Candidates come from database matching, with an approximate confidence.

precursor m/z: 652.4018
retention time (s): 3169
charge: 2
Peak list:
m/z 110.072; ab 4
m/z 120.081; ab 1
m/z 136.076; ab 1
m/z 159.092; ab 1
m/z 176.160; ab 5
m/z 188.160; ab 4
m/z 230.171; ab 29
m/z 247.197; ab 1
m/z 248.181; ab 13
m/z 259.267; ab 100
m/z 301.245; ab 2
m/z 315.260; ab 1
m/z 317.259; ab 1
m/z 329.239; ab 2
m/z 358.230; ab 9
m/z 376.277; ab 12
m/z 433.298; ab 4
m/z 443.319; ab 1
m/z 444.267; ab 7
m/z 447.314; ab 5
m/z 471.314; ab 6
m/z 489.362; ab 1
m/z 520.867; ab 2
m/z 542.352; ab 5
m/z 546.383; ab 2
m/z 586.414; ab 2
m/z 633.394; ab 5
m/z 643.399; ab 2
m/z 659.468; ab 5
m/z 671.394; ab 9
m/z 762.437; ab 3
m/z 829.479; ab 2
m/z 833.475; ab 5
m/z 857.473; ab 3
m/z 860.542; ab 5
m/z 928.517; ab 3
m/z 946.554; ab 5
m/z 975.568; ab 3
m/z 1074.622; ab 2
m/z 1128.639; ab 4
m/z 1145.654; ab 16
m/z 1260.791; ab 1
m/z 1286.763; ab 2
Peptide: [TMT6plex]-VN[Deamidated]SNLLGK[TMT6plex]
Reliability: very strong
PTMs: a TMT 6/10/11-plex tag on the N-terminus, deamidation on N2 and a TMT 6/10/11-plex tag on K8
Formula: C52[13C]8H104N12[15N]2O17
Monoisotopic mass: 1302.7913 Da
Mass error: -1.7 ppm
Explained intensity: 25%
Bond coverage: 6 of 7
Measured neutral mass: 1302.789 Da
Stretches of unproven order: S3-N4
Fragment matches: 376.277 -> y1, 433.298 -> y2, 546.383 -> y3, 659.468 -> y4, 860.542 -> y6, 975.568 -> y7, 329.239 -> b1, 444.267 -> b2, 301.245 -> a1, 643.399 -> precursor-H2O++, 230.171 -> cleaved tag

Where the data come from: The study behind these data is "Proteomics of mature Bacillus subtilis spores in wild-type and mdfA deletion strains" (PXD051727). Source species: Bacillus subtilis PY79. Recorded for this sample: strain: PY79; material: mature spores; extract: high pH reversed-phase peptide fraction; fraction: 5. The digestion used trypsin. Acquisition was done on Orbitrap Fusion.